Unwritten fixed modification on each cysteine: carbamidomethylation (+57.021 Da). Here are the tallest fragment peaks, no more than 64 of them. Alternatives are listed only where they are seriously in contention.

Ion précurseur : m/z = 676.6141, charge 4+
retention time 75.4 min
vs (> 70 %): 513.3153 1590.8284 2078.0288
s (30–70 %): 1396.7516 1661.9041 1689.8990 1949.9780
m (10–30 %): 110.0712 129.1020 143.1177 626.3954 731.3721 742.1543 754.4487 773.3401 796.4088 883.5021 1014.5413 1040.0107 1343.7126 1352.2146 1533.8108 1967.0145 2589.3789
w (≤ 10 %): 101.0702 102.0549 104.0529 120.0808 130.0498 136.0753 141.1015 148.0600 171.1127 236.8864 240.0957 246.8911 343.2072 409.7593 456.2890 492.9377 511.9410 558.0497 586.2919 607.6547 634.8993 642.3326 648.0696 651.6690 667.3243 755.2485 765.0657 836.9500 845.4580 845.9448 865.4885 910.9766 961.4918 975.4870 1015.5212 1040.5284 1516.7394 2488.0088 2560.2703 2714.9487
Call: DRVSEADIQRLLHGVMEQLGIARP (confidence 0.99)
Modified residues: none
Calculated monoisotopic mass: 2702.4286 Da
Mass error: -0.5 ppm
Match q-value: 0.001
Fragment matches:
- b18, 2078.0288
- b14, 1590.8284
- y5, 513.3153
- b17, 1949.9780
- a15, 1661.9041
- b15, 1689.8990
- b12, 1396.7516
- int LG-CO, 143.1177
- y6, 626.3954
- precursor++, 1352.2146
- b13, 1533.8108
- y7, 754.4487
- immonium H, 110.0712
- y8, 883.5021
- y9, 1014.5413
- b7, 773.3401
- y3, 343.2072
- b17++, 975.4870
- b15++, 845.4580
- b11++, 642.3326
- b16++, 910.9766
- b16+++, 607.6547
- y4, 456.2890
- immonium Q, 101.0702
- b13+++, 511.9410
- y8-H2O, 865.4885
- b15-NH3++, 836.9500
- immonium M, 104.0529
- immonium E, 102.0549
- int LG, 171.1127

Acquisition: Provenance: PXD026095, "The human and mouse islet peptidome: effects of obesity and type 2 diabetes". Species in the dataset: Homo sapiens and Mus musculus. Enzyme field: none; sample not digested. Data acquired on Q Exactive.